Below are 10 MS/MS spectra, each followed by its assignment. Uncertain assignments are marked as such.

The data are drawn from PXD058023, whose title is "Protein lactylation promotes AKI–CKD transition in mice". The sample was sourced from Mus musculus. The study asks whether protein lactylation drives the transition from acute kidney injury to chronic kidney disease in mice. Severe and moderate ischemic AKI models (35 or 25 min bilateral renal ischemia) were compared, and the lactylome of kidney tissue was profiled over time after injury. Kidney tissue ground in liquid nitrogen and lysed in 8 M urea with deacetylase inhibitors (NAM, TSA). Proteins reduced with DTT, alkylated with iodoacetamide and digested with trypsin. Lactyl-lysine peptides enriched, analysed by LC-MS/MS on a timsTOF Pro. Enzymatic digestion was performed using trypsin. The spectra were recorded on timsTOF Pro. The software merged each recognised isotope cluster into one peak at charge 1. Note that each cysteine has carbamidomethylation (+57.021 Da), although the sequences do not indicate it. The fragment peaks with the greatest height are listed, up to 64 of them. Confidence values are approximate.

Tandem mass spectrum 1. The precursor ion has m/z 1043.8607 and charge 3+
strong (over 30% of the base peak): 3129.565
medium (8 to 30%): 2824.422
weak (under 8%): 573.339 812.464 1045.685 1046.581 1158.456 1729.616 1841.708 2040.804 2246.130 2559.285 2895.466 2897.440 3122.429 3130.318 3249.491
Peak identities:
m/z 2824.422: y26
m/z 2895.466: y27
m/z 3129.565: p
Proposed sequence: AYAPGGPAYQPVVEAFGTDILHK[Lactyl]DGTINR (confidence 20%) or IIGATDSSGELM[Oxidation]FLMKWSSSRVAQSGLEL (confidence 10%) or anything else (confidence 70%)
Neutral mass: 3128.560 Da

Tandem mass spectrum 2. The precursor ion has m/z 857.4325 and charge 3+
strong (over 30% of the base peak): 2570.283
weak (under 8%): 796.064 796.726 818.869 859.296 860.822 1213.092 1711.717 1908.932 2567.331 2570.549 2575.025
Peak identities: none
Proposed sequence: unknown
Neutral mass: 2569.276 Da

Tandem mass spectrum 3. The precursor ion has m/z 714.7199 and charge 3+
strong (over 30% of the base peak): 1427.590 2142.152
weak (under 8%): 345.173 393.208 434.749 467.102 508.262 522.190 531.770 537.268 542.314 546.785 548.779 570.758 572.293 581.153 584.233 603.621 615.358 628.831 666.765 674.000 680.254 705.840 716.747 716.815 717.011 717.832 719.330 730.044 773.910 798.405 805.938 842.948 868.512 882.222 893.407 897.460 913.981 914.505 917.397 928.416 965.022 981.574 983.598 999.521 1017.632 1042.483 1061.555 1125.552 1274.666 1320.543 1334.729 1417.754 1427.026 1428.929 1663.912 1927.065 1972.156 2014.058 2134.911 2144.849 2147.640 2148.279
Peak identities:
m/z 434.749: y7(2+)
m/z 981.574: y8
m/z 842.948: y14(2+)
m/z 2014.058: y17
m/z 345.173: b3
m/z 798.405: b7
m/z 897.460: b8
m/z 1274.666: b11
m/z 572.293: b10-18(2+)
m/z 628.831: b11-18(2+)
m/z 2142.152: p
Proposed sequence: KSELPQDVYTIKALEAHK[Lactyl] (confidence 30%) or KSELPQDVYTIK[Lactyl]ALEAHK (confidence 10%) or anything else (confidence 60%)
Neutral mass: 2141.138 Da

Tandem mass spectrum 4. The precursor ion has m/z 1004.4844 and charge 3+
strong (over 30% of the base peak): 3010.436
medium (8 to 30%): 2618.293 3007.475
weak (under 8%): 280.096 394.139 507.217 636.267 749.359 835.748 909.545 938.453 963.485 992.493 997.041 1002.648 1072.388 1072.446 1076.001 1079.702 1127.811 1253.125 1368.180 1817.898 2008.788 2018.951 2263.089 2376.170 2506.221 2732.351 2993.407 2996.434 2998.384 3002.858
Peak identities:
m/z 280.096: y2
m/z 394.139: y3
m/z 507.217: y4
m/z 636.267: y5
m/z 749.359: y6
m/z 963.485: y8
m/z 2263.089: b19
m/z 2376.170: b20
m/z 1253.125: b21(2+)
m/z 2618.293: b22
m/z 2732.351: b23
Proposed sequence: VAHAK[hydroxyisobutyryl]EENLSMHQMLDQTLLELNNM[Oxidation] (confidence 35%) or anything else (confidence 65%)
Neutral mass: 3010.431 Da

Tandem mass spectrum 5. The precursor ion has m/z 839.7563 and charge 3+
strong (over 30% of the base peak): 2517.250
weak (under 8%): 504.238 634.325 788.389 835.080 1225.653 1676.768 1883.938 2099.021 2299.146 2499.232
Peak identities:
m/z 504.238: y5
m/z 788.389: y14(2+)
m/z 2099.021: y19
m/z 2299.146: y21
m/z 1225.653: b12
m/z 2517.250: p
Proposed sequence: FASLDVTHAALVNSLW[Trp->Kynurenin]HFGGNEK (confidence 35%) or anything else (confidence 65%)
Neutral mass: 2516.247 Da

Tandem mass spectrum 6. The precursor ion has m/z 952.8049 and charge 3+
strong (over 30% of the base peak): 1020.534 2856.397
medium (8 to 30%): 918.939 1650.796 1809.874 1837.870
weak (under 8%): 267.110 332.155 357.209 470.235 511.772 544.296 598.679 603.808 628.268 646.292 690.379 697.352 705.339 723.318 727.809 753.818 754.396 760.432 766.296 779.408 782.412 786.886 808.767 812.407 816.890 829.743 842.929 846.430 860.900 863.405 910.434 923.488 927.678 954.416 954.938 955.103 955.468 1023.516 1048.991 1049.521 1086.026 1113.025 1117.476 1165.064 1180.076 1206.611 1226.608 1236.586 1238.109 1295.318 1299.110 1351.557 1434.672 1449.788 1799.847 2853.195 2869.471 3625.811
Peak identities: none
Proposed sequence: no confident match
Neutral mass: 2855.393 Da

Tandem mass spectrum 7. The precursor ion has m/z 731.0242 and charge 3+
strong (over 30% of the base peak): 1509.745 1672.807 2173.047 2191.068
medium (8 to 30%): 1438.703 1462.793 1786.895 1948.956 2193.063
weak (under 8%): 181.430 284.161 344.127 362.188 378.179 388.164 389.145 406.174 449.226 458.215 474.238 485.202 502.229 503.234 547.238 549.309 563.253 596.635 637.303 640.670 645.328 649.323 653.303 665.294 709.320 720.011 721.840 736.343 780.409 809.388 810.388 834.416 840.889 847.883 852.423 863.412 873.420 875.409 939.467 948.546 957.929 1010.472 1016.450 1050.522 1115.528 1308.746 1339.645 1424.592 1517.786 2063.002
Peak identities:
m/z 873.420: y7
m/z 1010.472: y8
m/z 563.253: y9(2+)
m/z 1339.645: y10
m/z 1438.703: y11
m/z 1509.745: y12
m/z 1672.807: y13
m/z 1948.956: y15
m/z 2063.002: y16
m/z 406.174: b3
m/z 852.423: b7
m/z 388.164: b3-18
m/z 389.145: b3-17
m/z 502.229: b4-17
m/z 665.294: b5-17
m/z 834.416: b7-18
m/z 847.883: b13-17(2+)
m/z 957.929: b15-17(2+)
m/z 378.179: a3
m/z 2191.068: p
Proposed sequence: QNYLYAVK[hydroxyisobutyryl]DHDMFGYIK (confidence 90%)
Theoretical neutral mass: 2190.0456 Da; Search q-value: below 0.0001; Neutral mass: 2190.051 Da

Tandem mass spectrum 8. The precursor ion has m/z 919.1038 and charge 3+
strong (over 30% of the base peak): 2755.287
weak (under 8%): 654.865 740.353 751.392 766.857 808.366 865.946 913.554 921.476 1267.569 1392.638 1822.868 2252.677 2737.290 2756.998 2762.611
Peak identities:
m/z 808.366: y13(2+)
m/z 740.353: b6
m/z 2755.287: p
Proposed sequence: HSTK[hydroxyisobutyryl]AEVMVASHNEDTVHFTLCR (confidence 35%) or anything else (confidence 65%)
Neutral mass: 2754.290 Da

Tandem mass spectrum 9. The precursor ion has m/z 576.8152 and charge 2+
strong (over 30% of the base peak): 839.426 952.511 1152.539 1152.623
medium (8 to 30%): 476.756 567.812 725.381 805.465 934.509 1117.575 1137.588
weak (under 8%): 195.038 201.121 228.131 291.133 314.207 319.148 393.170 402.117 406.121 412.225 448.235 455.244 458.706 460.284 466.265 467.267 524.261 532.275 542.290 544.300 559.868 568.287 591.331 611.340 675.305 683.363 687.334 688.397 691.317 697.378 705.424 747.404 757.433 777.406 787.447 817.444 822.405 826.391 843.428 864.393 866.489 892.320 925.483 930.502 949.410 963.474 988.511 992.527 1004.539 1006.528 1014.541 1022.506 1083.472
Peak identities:
m/z 611.340: y4
m/z 725.381: y5
m/z 839.426: y6
m/z 952.511: y7
m/z 476.756: y7(2+)
m/z 201.121: b2
m/z 314.207: b3
m/z 542.290: b5
m/z 1006.528: b8
m/z 822.405: y6-17
m/z 934.509: y7-18
m/z 988.511: b8-18
m/z 567.812: p-18(2+)
m/z 1152.623: p
Proposed sequence: TVINNK[hydroxyisobutyryl]SYK (confidence 75%) or TVINNKSYK[hydroxyisobutyryl] (confidence 10%) or anything else (confidence 15%)
Neutral mass: 1151.616 Da

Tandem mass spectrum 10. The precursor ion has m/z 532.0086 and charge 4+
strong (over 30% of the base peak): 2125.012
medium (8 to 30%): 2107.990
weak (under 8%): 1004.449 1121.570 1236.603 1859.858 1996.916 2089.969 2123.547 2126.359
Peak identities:
m/z 1121.570: y8
m/z 1236.603: y9
m/z 1859.858: y14
m/z 1996.916: y15
m/z 1004.449: b8
m/z 2125.012: p
Proposed sequence: KHHEDEIDHHSK[hydroxyisobutyryl]EIER (confidence 35%) or anything else (confidence 65%)
Neutral mass: 2124.005 Da